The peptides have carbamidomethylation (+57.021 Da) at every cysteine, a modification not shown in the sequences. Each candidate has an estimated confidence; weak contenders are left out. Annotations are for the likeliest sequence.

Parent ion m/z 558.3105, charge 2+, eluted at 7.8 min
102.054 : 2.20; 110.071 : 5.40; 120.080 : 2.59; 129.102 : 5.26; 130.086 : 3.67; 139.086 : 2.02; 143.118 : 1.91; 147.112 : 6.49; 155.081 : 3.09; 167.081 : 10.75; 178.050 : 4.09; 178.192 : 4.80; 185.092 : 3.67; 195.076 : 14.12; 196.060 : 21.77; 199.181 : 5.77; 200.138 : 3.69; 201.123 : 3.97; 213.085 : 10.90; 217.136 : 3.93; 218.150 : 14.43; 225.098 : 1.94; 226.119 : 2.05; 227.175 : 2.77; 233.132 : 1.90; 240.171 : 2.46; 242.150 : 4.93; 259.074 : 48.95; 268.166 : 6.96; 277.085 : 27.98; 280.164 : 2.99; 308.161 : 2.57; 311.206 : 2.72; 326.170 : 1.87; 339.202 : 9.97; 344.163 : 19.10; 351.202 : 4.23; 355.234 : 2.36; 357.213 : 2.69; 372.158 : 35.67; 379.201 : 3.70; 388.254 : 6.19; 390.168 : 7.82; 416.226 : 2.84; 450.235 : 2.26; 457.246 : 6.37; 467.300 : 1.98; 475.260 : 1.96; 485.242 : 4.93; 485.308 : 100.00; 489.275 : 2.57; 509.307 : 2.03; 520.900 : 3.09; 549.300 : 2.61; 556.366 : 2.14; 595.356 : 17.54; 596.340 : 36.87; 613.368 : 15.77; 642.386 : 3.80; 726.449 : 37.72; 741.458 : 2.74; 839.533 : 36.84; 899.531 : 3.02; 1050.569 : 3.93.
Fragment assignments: 147.11 [y1], 218.15 [y2], 388.25 [y4], 485.31 [y5], 613.37 [y6], 726.45 [y7], 839.53 [y8], 277.09 [b2], 390.17 [b3], 129.10 [y1-H2O], 130.09 [y1-NH3], 200.14 [y2-H2O], 201.12 [y2-NH3], 596.34 [y6-NH3], 213.09 [b2-CH4SO], 259.07 [b2-H2O], 326.17 [b3-CH4SO], 372.16 [b3-H2O], 485.24 [b4-H2O], 102.05 [a1], 549.30 [parent-H2O 2+], 155.08 [internal-PG], 199.18 [internal-II-CO], 226.12 [internal-QP], 227.18 [internal-II], 242.15 [internal-IQ], 268.17 [internal-PGI], 339.20 [internal-IQP], 355.23 [internal-IIQ]
Possible sequences:
* EM[Oxidation]IIQPGIAK (confidence 0.99)
PTMs: oxidation on M2
Theoretical neutral mass: 1114.6056 Da
Precursor error: +0.7 ppm
Backbone bonds with an ion: 7 of 9
Order taken from the database: E1-M2, G7-I8

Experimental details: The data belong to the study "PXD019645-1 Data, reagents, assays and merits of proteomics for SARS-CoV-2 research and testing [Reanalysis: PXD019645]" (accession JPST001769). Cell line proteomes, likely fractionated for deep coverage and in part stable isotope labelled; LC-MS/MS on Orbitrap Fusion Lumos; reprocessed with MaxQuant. The peptides come from proteins digested with trypsin. MS used: Orbitrap Fusion Lumos.